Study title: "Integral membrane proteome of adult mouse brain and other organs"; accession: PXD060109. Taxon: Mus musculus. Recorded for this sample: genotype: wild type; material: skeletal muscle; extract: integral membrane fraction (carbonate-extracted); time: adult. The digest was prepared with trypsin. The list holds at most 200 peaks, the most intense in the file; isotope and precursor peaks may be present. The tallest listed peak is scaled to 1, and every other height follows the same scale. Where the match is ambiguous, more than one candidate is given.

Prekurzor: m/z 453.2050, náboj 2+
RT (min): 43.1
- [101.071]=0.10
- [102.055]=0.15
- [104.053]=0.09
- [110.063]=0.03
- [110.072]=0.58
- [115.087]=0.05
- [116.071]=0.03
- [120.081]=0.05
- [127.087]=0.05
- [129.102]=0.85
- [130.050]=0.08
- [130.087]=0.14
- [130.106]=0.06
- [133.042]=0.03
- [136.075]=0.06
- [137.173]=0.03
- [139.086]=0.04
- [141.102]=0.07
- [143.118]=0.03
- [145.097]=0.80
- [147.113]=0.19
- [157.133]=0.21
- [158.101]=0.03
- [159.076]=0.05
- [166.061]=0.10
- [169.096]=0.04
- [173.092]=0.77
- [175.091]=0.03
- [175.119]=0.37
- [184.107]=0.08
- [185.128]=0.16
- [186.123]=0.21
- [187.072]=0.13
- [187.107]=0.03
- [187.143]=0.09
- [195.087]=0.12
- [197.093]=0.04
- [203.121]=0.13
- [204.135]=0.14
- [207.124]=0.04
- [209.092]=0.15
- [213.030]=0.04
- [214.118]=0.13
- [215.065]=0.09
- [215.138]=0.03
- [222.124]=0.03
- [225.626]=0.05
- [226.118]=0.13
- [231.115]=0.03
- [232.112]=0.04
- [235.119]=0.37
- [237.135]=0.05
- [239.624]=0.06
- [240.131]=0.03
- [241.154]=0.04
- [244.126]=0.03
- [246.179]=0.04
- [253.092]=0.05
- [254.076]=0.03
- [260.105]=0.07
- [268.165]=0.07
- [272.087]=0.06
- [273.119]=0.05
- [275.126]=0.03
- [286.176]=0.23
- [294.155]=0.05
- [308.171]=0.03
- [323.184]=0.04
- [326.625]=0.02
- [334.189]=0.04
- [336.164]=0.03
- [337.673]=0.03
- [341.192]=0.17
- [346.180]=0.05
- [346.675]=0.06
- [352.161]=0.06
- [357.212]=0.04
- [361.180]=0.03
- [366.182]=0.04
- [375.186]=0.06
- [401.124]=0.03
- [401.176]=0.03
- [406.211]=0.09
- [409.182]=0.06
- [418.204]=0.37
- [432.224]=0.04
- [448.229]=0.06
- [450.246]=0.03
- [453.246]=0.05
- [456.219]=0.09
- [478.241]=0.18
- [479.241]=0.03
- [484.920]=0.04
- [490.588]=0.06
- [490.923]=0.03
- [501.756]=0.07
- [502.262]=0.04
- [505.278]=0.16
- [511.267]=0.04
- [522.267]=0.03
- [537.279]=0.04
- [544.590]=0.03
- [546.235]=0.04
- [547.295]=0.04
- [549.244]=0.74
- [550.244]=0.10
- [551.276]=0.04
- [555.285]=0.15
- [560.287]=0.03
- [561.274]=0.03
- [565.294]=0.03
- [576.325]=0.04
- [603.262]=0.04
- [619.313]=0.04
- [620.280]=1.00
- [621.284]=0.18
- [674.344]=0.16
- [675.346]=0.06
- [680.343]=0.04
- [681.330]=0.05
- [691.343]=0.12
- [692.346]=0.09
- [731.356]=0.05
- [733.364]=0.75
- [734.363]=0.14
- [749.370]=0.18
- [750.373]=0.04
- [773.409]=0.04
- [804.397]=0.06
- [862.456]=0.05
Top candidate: [Formyl]-GEGEVC[Carbamidomethyl]VK
Est. probability: 0.35
Close rivals: anything else [0.65]
Precursor neutral mass: 904.395 Da
What each peak is:
147.11	y1
246.18	y2
406.21	y3
505.28	y4
691.34	y6
215.07	b2
272.09	b3
129.10	y1-H2O
130.09	y1-NH3
254.08	b3-H2O
187.07	a2
102.06	E immonium
133.04	C(cam) immonium
130.11	y1-H2O isotope
692.35	y6 isotope